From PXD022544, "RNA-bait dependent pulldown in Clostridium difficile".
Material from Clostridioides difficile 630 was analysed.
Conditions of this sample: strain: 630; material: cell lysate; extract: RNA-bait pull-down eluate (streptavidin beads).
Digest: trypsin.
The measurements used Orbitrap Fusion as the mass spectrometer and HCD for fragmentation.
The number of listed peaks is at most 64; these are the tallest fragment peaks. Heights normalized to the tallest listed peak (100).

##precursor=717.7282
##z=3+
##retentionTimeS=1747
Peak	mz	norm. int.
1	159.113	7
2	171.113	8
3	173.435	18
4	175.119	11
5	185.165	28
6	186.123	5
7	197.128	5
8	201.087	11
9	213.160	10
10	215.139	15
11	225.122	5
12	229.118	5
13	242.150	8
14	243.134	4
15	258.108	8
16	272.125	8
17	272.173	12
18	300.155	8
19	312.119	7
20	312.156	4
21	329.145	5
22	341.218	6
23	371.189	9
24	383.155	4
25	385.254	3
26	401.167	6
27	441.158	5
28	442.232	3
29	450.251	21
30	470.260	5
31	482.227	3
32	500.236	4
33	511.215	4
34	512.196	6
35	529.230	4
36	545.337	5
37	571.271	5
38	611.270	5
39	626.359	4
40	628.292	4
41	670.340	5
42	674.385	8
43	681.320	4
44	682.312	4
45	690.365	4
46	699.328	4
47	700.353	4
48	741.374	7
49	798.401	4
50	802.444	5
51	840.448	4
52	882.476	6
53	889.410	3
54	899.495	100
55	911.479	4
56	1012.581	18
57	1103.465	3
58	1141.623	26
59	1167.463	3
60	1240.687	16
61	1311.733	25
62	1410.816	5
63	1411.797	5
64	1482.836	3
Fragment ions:
int AV: 171.113
y1+: 175.119
a2+: 185.165
int EA: 201.087
b2+: 213.160
int EI-CO: 215.139
int EI-H2O: 225.122
int VE: 229.118
int LQ: 242.150
int EI: 243.134
int QE: 258.108
int AEA: 272.125
int EAV: 300.155
int QEA: 329.145
b3+: 341.218
int EAEA: 401.167
int LQEA: 442.232
y7++: 450.251
b4+: 470.260
int QEEI: 500.236
y4+: 545.337
b6+: 670.340
y5+: 674.385
b7+: 741.374
y6+: 802.444
b8+: 840.448
y7-NH3+: 882.476
y7+: 899.495
b9+: 911.479
y8+: 1012.581
y9+: 1141.623
y10+: 1240.687
y11+: 1311.733
Peptide matches:
#1 VLQEAEAVAVEIPQEEIKR (0.99)
Chemical formula: C94H159N25O32 | Error: +2.1 ppm | Protein: Ribonuclease R (rnr, Q185A2) | Organism: Clostridioides difficile | Residues the ladder does not order: V1-L2, A5-E6, E16-K18